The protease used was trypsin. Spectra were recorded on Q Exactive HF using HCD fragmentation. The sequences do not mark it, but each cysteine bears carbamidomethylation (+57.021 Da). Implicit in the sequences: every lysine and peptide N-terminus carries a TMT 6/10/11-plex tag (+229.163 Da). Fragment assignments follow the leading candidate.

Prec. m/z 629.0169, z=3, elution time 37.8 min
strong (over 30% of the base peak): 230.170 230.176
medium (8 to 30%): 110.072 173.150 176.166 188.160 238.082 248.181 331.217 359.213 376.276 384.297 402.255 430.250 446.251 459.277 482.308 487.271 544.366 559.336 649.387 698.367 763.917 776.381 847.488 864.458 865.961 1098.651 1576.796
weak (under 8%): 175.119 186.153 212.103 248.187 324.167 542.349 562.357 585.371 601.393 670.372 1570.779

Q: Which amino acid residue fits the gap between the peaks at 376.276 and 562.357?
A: Delta = 186.081; match: tryptophan (W) (residue mass 186.079).

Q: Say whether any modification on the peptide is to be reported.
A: No reportable modification.

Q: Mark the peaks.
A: tag ion 230.17; a1 331.22; b1 359.21; y1 376.28; a2 402.26; b2 430.25; a3 459.28; b3 487.27; y2 562.36; y3 649.39; a5 670.37; b5 698.37; y12^2 763.92; y5 847.49

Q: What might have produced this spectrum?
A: EAGPNPSRPTSWK, 0.99